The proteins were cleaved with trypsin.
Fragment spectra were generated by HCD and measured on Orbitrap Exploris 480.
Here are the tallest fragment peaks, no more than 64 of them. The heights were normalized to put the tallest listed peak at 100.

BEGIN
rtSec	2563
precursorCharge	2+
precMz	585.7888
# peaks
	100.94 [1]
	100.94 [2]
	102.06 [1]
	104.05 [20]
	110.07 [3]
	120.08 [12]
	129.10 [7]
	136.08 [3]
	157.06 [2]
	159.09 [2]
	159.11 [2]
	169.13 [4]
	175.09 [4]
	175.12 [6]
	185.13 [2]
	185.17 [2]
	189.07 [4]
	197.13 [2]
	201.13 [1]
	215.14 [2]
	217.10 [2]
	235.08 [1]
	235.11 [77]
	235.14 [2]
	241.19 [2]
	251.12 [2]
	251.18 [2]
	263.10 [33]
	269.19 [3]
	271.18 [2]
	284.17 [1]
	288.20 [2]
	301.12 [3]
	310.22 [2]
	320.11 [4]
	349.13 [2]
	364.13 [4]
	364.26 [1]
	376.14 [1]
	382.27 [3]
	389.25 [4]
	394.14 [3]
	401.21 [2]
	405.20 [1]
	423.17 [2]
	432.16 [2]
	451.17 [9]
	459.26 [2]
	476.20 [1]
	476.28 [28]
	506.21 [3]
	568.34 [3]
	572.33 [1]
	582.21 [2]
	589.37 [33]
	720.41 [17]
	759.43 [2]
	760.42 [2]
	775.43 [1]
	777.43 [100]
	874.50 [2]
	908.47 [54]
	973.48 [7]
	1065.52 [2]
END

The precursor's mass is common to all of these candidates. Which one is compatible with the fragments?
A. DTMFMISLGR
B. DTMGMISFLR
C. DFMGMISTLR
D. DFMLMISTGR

The answer is C. Matched b and y ions per candidate: 1 for A, 2 for B, 12 for C and 5 for D.

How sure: 99%
Ions assigned:
* 104.05 = Imm-M
* 120.08 = Imm-F
* 175.12 = y1+
* 189.07 = int(MG)
* 197.13 = int(TL-H2O)
* 201.13 = int(IS)
* 215.14 = int(TL)
* 235.11 = a2+
* 263.10 = b2+
* 271.18 = y2-NH3+
* 288.20 = y2+
* 320.11 = int(MGM)
* 376.14 = b3-H2O+
* 389.25 = y3+
* 394.14 = b3+
* 423.17 = a4+
* 451.17 = b4+
* 459.26 = y4-NH3+
* 476.28 = y4+
* 582.21 = b5+
* 589.37 = y5+
* 720.41 = y6+
* 759.43 = y7-H2O+
* 777.43 = y7+
* 908.47 = y8+